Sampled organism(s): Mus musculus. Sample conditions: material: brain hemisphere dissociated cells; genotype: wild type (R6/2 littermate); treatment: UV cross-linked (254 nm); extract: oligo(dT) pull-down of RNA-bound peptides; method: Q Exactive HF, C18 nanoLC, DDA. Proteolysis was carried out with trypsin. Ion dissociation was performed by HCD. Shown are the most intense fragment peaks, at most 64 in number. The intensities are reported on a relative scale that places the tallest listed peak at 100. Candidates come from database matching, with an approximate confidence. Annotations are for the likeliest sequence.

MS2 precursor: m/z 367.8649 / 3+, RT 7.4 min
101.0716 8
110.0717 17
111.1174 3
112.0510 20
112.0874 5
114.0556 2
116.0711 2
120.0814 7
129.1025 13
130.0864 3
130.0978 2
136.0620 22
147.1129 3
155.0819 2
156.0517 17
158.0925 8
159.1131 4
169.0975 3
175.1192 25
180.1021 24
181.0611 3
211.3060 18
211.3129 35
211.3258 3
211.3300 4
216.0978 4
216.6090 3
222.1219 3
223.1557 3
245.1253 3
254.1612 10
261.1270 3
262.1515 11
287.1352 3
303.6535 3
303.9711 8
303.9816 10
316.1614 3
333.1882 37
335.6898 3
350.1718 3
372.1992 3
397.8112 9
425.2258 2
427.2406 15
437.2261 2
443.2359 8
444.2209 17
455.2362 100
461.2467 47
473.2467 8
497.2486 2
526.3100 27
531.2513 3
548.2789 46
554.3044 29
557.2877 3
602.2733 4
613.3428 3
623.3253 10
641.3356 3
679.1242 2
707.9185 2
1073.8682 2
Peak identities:
- 175.12: y1+ +R
- 262.15: y2+ +S
- 333.19: y3+ +A
- 461.25: y4+ +Q
- 548.28: y5+ +S
- 254.16: b2+ +RP
- 455.24: b4+ +SN
- 554.30: b5+ +V
- 641.34: b6+ +S
- 158.09: y1-NH3+
- 245.13: y2-NH3+
- 316.16: y3-NH3+
- 443.24: y4-H2O+
- 444.22: y4-NH3+
- 222.12: y4-H2O++
- 531.25: y5-NH3+
- 437.23: b4-H2O+
- 623.33: b6-H2O+
- 427.24: a4+
- 526.31: a5+
- 613.34: a6+
- 216.10: internal SQ
- 287.14: internal SQA
- 101.07: Imm-Q
- 112.09: Imm-R-NH3
Candidates, best first:
1. RPSNVSQASR (prob. 99%)
PTMs: none
Formula: C43H76N18O16
Theoretical neutral mass: 1100.5687 Da
Precursor mass error: +3.8 ppm
Explained intensity: 61%
Cleavages seen: 7 of 9
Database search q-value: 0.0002
Species: Mus musculus
Neutral mass: 1100.573 Da